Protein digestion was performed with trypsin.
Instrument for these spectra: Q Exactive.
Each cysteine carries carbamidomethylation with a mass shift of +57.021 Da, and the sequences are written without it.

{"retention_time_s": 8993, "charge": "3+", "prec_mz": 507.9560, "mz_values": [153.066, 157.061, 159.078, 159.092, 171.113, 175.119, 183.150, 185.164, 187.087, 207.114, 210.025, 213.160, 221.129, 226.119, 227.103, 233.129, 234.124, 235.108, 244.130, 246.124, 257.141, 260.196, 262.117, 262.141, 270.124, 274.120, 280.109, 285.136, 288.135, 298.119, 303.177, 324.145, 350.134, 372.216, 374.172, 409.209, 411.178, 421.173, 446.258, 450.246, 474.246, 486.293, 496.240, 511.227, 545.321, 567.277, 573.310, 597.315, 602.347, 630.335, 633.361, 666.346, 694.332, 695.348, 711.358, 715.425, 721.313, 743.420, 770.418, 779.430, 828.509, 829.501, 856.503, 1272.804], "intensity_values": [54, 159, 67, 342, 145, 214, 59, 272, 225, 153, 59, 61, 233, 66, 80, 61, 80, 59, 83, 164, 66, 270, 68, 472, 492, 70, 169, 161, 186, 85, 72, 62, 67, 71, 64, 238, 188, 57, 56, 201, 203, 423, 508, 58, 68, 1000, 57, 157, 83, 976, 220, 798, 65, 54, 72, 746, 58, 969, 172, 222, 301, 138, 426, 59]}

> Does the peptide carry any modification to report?
Nope.

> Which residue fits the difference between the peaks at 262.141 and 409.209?
A difference of 147.068 is observed; it matches phenylalanine (F), residue mass 147.068.

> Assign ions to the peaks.
159.08 (internal AS); 171.11 (internal GL); 185.16 (internal LV-CO); 207.11 (internal SF-CO); 213.16 (internal LV); 235.11 (internal SF); 244.13 (y2-H2O); 262.14 (y2); 350.13 (internal SFD); 372.22 (b7 2+); 409.21 (y3); 421.17 (internal ASFD); 474.25 (b4); 496.24 (y4); 545.32 (a5); 567.28 (y5); 573.31 (b5); 630.34 (b6); 666.35 (y6); 715.43 (a7); 743.42 (b7); 779.43 (y7); 828.51 (a8); 856.50 (b8)

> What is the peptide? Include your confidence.
RPYGVGLLVASFDK (90%)

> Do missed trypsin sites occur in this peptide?
Missed sites: 0.

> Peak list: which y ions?
y2, y3, y4, y5, y6 and y7.